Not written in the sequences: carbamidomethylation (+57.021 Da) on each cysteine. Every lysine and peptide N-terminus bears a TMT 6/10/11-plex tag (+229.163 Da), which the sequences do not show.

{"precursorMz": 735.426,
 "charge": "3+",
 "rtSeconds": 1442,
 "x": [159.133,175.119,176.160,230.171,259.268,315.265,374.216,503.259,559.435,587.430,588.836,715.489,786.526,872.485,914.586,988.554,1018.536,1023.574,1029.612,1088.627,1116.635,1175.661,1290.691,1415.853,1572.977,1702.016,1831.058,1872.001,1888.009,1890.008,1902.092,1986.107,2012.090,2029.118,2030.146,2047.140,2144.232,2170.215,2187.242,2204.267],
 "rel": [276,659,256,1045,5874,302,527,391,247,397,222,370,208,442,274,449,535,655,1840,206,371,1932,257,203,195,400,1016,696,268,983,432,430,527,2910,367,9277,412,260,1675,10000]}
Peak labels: 175.119: y1 +R | 374.216: y3 +AQ | 503.259: y4 +E | 1088.627: y7 +VKE | 1175.661: y8 +S | 1290.691: y9 +D | 587.430: b1 +K | 715.489: b2 +Q | 786.526: b3 +A | 914.586: b4 +Q | 1029.612: b5 +D | 1116.635: b6 +S | 1572.977: b8 +VK | 1702.016: b9 +E | 1831.058: b10 +E | 1902.092: b11 +A | 2030.146: b12 +Q | 559.435: a1 | 2204.267: p | 230.171: cleaved tag
Hits:
1) KQAQDSVKEEAQR | secure
Theoretical neutral mass: 2203.2529 Da; Matched intensity: 44%; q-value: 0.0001; Neutral mass: 2203.256 Da

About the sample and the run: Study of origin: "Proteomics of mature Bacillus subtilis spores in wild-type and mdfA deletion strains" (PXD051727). This one is from Bacillus subtilis PY79. Sample details: strain: PY79; material: mature spores; extract: high pH reversed-phase peptide fraction; fraction: 4. The digesting enzyme was trypsin. The peptides were measured on Orbitrap Fusion.